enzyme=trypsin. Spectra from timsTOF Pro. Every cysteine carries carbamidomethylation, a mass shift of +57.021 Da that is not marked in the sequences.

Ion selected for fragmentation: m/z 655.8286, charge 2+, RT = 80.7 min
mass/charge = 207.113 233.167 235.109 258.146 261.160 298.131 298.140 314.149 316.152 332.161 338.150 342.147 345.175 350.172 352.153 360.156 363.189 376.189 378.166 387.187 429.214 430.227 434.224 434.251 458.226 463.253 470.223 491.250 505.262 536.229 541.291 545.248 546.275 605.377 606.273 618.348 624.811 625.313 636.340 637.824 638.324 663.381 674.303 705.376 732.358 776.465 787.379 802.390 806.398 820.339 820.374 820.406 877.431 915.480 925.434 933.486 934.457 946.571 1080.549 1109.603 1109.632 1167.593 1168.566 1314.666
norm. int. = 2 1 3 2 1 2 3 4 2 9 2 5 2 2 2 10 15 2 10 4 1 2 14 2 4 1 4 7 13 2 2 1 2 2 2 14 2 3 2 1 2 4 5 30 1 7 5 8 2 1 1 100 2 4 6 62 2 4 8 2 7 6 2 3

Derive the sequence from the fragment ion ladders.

Precursor m/z = 655.8286, charge = 2+, neutral mass = 1309.643 Da.

The y series is read from the C-terminus and starts from water plus a proton (19.018):
y 363.189: +344.171 = a gap that this step does not resolve
y 434.224: +71.035 = A
y 505.262: +71.038 = A
y 618.348: +113.086 = L/I
y 705.376: +87.028 = S
y 820.406: +115.030 = D
y 933.486: +113.080 = L/I
y 1080.549: +147.063 = F
y 1167.593: +87.044 = S
Difference between MH+ and the last y ion: 143.06 = T with the terminal +42.01

b series from the N-terminal end, starting value H+ (1.007):
b 378.166: +377.159 = a gap that this step does not resolve
b 491.250: +113.084 = L/I
b 606.273: +115.023 = D
b 806.398: +200.125 = a mass that would fit L/I + S, or T + V
b 877.431: +71.033 = A

Sequence with mass gaps: (ac)-TSFLDSLAA[344.171 Da]. Leu and Ile weigh the same, so both are written L.

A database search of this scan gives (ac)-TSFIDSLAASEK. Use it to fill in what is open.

344.171 Da is SEK, whose residues add up to 344.170.
Calculated mass 1309.640 Da; observed 1309.643 Da.

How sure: secure, 99%
Peaks accounted for: 207.113 SF-CO internal, 233.167 FI-CO internal, 235.109 SF internal, 258.146 y2-H2O, 261.160 FI internal, 298.140 IDS-H2O internal, 316.152 IDS internal, 345.175 y3-H2O, 350.172 a3, 360.156 b3-H2O, 363.189 y3, 376.189 FID internal, 378.166 b3, 387.187 DSLA internal, 434.224 y4, 463.253 a4, 491.250 b4, 505.262 y5, 606.273 b5, 618.348 y6, 705.376 y7, 802.390 y8-H2O, 806.398 b7, 820.406 y8, 877.431 b8, 915.480 y9-H2O, 933.486 y9, 1080.549 y10, 1167.593 y11